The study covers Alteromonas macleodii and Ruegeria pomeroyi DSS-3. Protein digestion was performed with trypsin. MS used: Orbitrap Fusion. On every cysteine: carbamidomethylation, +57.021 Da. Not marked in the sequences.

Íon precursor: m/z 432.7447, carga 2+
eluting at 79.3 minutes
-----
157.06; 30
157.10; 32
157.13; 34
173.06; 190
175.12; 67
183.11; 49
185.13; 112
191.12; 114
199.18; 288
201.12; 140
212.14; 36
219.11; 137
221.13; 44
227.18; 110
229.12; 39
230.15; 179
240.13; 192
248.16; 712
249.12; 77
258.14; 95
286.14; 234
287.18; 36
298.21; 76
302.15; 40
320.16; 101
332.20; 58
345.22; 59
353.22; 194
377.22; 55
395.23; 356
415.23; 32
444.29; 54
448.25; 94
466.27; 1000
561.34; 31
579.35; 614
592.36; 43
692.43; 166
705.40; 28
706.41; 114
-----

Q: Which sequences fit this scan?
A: GDLIAFTK (confidence 99%)

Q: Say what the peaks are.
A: 157.13 [IA-CO internal]; 173.06 [b2]; 185.13 [IA internal]; 191.12 [AF-CO internal]; 199.18 [LI-CO internal]; 201.12 [DL-CO internal]; 219.11 [AF internal]; 221.13 [FT-CO internal]; 227.18 [LI internal]; 229.12 [DL internal]; 230.15 [y2-H2O]; 248.16 [y2]; 249.12 [FT internal]; 258.14 [a3]; 286.14 [b3]; 298.21 [LIA internal]; 302.15 [AFT-H2O internal]; 320.16 [AFT internal]; 332.20 [IAF internal]; 377.22 [y3-H2O]; 395.23 [y3]; 448.25 [y4-H2O]; 466.27 [y4]; 561.34 [y5-H2O]; 579.35 [y5]; 692.43 [y6]

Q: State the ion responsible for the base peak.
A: The identity of the m/z 466.27 peak is y4: the last 4 residues (AFTK), charge 1+.

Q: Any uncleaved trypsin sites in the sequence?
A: None were missed.

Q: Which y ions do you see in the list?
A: y2, y3, y4, y5 and y6.